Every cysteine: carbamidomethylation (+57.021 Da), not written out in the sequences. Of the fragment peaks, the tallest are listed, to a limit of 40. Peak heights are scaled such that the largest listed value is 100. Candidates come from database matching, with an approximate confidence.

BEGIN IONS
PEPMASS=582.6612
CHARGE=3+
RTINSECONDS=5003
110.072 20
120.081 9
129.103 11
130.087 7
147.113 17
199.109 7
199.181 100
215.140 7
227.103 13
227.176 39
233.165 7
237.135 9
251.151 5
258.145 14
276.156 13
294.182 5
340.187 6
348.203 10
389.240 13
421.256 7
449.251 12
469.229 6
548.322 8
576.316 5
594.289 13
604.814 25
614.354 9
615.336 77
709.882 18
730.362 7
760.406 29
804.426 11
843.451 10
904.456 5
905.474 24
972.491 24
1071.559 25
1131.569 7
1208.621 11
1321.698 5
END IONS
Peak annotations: 199.181 -> a2; 615.336 -> y5; 227.176 -> b2; 760.406 -> y13++; 1071.559 -> y9; 604.814 -> y10++; 972.491 -> y8; 110.072 -> imm(H); 709.882 -> y12++; 147.113 -> y1; 258.145 -> y2-H2O; 276.156 -> y2; 389.240 -> y3; 227.103 -> internal PE; 449.251 -> internal TPLH; 1208.621 -> y10; 129.103 -> y1-H2O; 843.451 -> y7; 348.203 -> internal PLH; 237.135 -> internal HV; 199.109 -> internal TP; 730.362 -> y6; 130.087 -> y1-NH3; 215.140 -> internal LT; 469.229 -> internal PEIQ(deam); 340.187 -> internal PEI; 251.151 -> internal LH; 576.316 -> internal PLHVE; 1321.698 -> y11
Peptide candidates:
#1 LLTPLHVEIDPEIQ(deam)K [0.99]
Elemental formula: C80H132N18O25
Calculated mass: 1744.9611 Da
Precursor mass error: +0.4 ppm
Share of listed intensity explained: 84%
Species: Homo sapiens
Neutral mass: 1744.962 Da

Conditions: Material from Homo sapiens was analysed. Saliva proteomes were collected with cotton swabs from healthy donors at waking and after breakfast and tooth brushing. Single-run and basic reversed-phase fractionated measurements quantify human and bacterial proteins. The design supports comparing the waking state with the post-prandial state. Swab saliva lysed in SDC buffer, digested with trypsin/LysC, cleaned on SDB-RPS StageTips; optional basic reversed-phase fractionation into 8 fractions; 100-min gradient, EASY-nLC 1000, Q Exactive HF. Sample conditions: material: saliva; clinical group: healthy; fraction: 2. How were the ions fragmented? By HCD.